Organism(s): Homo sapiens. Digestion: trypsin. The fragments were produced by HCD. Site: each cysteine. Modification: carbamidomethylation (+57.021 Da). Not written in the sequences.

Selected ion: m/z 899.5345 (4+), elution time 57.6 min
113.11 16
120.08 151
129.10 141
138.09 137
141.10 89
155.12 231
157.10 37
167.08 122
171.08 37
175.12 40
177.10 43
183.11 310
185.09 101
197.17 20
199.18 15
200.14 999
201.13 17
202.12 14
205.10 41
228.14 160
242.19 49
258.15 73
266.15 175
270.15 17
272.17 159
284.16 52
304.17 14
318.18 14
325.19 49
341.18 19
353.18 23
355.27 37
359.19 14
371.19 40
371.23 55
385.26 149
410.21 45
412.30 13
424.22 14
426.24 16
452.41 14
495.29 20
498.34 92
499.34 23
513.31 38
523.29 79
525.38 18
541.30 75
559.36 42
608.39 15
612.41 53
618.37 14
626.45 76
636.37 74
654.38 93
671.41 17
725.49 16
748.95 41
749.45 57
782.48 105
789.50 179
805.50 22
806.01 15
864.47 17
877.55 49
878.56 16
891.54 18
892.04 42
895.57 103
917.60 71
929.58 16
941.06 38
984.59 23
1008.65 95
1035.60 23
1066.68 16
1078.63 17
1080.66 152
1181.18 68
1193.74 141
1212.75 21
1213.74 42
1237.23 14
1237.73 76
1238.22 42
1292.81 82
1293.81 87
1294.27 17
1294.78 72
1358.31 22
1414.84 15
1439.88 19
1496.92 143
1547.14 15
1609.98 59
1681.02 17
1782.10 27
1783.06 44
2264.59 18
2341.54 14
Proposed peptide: NLPSVSGLLKIIGFSTSVTALGFVLYKYKLLPR
Assignment confidence: 99%
PTMs: none
Chemical formula: C172H280N40O43
Precursor mass error: +3.8 ppm
Share of listed intensity explained: 67%
Backbone bonds with an ion: 21 of 32
Peak annotations: 120.08 (imm F), 157.10 (internal PS-CO), 167.08 (internal PS-H2O), 175.12 (y1), 177.10 (internal GF-CO), 183.11 (internal VT-H2O), 185.09 (internal PS), 200.14 (a2), 201.13 (internal VT), 205.10 (internal GF), 228.14 (b2), 242.19 (internal LK), 258.15 (internal SGL), 266.15 (internal PSV-H2O), 272.17 (y2), 284.16 (internal PSV), 304.17 (internal GFV), 318.18 (internal IGF), 325.19 (b3), 355.27 (internal LLK), 359.19 (internal SVTA), 371.19 (internal PSVS), 371.23 (internal SGLL), 385.26 (y3), 412.30 (internal GLLK), 498.34 (y4), 523.29 (internal FVLY), 541.30 (internal PSVSGL), 626.45 (y5), 748.95 (y12^2+), 749.45 (y12^2+ 13C), 789.50 (y6), 805.50 (y13^2+), 864.47 (b9-NH3), 891.54 (y15^2+), 917.60 (y7), 941.06 (y16^2+), 984.59 (y17^2+), 1078.63 (b22^2+), 1080.66 (y8), 1193.74 (y9), 1237.23 (y22^2+), 1292.81 (b13), 1293.81 (b13 13C), 1439.88 (b14), 1496.92 (y12), 1609.98 (y13), 1681.02 (y14), 1782.10 (y15)